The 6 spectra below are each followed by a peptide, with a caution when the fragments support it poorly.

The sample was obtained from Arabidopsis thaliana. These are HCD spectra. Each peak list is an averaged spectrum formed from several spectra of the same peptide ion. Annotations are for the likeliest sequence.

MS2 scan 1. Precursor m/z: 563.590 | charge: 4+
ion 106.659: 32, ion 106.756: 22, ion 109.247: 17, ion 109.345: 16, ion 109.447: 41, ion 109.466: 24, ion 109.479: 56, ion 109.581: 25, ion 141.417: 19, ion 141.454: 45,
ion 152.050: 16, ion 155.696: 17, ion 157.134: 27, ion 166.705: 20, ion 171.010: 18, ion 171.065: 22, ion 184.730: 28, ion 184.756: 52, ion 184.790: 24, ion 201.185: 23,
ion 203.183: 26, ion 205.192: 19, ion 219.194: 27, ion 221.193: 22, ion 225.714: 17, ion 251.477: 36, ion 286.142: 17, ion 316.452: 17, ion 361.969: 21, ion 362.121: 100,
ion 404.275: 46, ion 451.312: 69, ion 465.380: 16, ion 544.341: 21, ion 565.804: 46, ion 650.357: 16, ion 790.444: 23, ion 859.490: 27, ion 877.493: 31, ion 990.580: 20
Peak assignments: 404.28 = b1; 451.31 = y1; 544.34 = b3-H2O; 790.44 = b5; 859.49 = b6-H2O; 877.49 = b6; 990.58 = b7
Proposed peptides:
#1 (+304.21)-VGTLDSLLALGDDLLK(+304.21): 0.90
Protein: V-type proton ATPase subunit C (VHA-C, Q9SDS7)
Order taken from the database: G2-D5, L8-L15

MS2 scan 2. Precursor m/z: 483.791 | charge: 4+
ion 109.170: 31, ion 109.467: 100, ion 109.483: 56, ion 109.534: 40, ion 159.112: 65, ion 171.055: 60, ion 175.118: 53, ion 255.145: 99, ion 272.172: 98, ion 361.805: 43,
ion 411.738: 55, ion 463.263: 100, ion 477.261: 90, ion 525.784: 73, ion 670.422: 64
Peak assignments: 175.12 = y1; 255.15 = y2-NH3; 272.17 = y2; 411.74 = b4 2+; 477.26 = b5 2+; 525.78 = b6 2+; 670.42 = y6
Proposed peptides:
#1 (+304.21)-YRPTMPVLSVVIPR: 0.90
Order taken from the database: Y1-T4, V7-L8, S9-I12

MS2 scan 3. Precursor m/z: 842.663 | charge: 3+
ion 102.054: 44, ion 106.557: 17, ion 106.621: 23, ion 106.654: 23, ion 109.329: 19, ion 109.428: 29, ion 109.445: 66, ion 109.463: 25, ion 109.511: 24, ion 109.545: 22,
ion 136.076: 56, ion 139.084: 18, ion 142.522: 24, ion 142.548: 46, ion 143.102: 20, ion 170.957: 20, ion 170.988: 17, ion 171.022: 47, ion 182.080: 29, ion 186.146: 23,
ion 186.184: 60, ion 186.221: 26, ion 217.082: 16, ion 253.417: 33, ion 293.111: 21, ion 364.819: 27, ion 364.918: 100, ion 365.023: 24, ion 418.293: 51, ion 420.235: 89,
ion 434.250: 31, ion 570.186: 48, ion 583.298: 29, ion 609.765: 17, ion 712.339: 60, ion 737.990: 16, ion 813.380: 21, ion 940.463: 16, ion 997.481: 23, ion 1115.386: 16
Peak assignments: 102.05 = immonium E; 136.08 = immonium Y; 182.08 = y1; 293.11 = y2-H2O; 420.24 = b1; 583.30 = b2; 712.34 = b3; 997.48 = b6
Proposed peptides:
#1 (+304.21)-DYEEVGGEGAEDDDEEGDEY: 0.45
#2 (+304.21)-DYEEVGAEGGDDEDDEGEEY: 0.35
The fragments do not clearly separate these candidates.

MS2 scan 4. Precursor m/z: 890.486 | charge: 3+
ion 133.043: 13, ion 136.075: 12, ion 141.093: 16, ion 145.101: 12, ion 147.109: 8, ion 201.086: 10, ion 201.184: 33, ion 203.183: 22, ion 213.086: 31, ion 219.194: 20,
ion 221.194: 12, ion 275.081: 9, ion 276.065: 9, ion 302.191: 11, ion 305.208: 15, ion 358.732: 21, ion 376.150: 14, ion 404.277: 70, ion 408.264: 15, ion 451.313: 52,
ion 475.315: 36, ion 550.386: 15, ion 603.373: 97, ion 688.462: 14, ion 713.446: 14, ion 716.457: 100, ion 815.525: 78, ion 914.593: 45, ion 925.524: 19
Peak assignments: 133.04 = immonium C(cam); 136.08 = immonium Y; 201.09 = internal-AE; 213.09 = internal-PD; 275.08 = internal-C(+57.02)N; 276.07 = internal-DC(+57.02); 305.21 = cleaved tag; 376.15 = internal-PDY; 404.28 = b1; 451.31 = y1; 475.32 = b2; 550.39 = y2; 603.37 = b3; 688.46 = a4; 713.45 = y3; 716.46 = b4; 815.53 = b5; 914.59 = b6; 925.52 = y5
Proposed peptides:
#1 (+304.21)-VAQLVVLAEDC(+57.02)NQPDYVK(+304.21): 0.99
Protein: Small ribosomal subunit protein eS12z (RPS12A, Q9S9P1)
Order taken from the database: L7-Q13, P14-D15

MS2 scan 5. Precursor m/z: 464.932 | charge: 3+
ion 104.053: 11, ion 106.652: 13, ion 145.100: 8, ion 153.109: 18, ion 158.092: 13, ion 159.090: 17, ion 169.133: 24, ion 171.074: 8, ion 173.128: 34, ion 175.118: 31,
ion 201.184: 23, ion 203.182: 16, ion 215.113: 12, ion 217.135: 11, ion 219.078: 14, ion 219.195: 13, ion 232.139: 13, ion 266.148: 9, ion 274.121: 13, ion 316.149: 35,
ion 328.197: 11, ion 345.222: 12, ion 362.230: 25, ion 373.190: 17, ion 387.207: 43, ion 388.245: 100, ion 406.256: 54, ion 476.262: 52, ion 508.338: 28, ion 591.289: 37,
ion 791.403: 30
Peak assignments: 104.05 = immonium M; 158.09 = y1-NH3; 175.12 = y1; 215.11 = y2-NH3; 232.14 = y2; 316.15 = internal-SLD; 328.20 = y3-NH3; 345.22 = y3; 406.26 = b1; 476.26 = y4; 591.29 = y5; 791.40 = y7
Proposed peptides:
#1 (+304.21)-TPVSLDMLGR: 0.99
Order taken from the database: P2-V3, S4-L5

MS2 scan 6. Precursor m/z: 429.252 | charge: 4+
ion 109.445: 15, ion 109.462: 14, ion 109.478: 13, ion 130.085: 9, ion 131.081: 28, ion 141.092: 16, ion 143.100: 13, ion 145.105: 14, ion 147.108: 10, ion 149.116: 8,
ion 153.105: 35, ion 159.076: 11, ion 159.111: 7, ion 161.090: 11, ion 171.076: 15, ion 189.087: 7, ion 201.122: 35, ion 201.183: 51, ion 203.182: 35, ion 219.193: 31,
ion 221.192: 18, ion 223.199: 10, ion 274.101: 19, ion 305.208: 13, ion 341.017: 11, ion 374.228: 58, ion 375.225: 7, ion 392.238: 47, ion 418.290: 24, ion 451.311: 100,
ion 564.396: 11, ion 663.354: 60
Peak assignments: 274.10 = internal-SAD; 305.21 = cleaved tag; 392.24 = b1; 451.31 = y1; 564.40 = y2; 663.35 = b4
Proposed peptides:
#1 (+304.21)-SVGDLTSADLK(+304.21): 0.90
Protein: Phosphoglycerate kinase 1, chloroplastic (PGK1, Q9LD57)
Order taken from the database: V2-D4, L5-D9